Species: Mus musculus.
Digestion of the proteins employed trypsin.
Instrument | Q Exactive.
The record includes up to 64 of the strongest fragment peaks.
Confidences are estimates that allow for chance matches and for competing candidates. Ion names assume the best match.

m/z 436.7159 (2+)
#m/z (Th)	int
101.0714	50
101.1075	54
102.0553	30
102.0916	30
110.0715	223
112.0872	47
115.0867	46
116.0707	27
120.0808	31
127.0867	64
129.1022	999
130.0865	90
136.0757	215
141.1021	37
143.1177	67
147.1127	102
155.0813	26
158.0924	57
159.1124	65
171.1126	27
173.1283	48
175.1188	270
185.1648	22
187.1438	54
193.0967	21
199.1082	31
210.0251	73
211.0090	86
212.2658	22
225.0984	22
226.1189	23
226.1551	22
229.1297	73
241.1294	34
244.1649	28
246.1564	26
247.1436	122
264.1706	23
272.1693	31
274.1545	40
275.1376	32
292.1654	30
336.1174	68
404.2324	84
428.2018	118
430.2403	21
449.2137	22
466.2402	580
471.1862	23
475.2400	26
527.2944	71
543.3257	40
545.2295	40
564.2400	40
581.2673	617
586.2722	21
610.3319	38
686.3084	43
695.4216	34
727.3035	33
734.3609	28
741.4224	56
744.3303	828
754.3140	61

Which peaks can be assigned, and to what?
101.11 a1; 112.09 immonium R-NH3; 136.08 immonium Y; 158.09 y1-NH3; 175.12 y1; 229.13 y2-NH3; 246.16 y2; 264.17 a2; 274.15 b2-H2O; 275.14 b2-NH3; 292.17 b2; 336.12 YDG internal; 428.20 parent-NH3 2+; 449.21 y4-NH3; 466.24 y4; 564.24 y5-NH3; 581.27 y5; 727.30 y6-NH3; 744.33 y6

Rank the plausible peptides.
KYDGYAR
How sure: 99%